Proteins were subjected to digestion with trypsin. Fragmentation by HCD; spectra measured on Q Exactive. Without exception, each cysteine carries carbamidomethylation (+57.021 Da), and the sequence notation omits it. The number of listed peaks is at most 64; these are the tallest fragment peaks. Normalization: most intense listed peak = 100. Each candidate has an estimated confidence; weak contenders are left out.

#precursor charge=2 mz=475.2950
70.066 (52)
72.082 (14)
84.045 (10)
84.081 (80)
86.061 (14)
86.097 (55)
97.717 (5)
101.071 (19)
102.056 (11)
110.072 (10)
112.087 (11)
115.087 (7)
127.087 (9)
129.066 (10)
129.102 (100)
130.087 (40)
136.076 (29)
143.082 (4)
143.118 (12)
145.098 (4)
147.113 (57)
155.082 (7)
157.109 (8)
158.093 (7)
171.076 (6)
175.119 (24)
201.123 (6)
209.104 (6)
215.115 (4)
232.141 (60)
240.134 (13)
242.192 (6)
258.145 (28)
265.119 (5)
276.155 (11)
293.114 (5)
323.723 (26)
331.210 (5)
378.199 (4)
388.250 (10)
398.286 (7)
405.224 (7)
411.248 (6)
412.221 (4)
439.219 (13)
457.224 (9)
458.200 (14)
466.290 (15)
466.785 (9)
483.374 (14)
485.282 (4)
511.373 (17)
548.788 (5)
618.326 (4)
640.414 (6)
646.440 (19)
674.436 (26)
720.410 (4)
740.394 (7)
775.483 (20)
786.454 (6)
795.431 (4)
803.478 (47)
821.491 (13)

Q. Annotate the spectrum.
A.
  147.113 y1
  276.155 y2
  439.219 y3
  398.286 b3
  511.373 b4
  674.436 b5
  803.478 b6
  129.102 y1-H2O
  130.087 y1-NH3
  258.145 y2-H2O
  786.454 b6-NH3
  483.374 a4
  646.440 a5
  775.483 a6
  466.290 parent-H2O++
  466.785 parent-NH3++
  84.045 imm E-H2O
  84.081 imm K-NH3
  86.097 imm L/I
  102.056 imm E
  112.087 imm R-NH3
  136.076 imm Y

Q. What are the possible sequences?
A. RKLIYEK
Est. probability: 0.98

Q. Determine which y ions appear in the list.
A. y1, y2 and y3.

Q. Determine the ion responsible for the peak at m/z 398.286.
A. The peak at m/z 398.286 is the ion b3, which here means the first 3 residues (RKL), charge 1+.

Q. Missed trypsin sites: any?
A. 2, located after R1 and K2.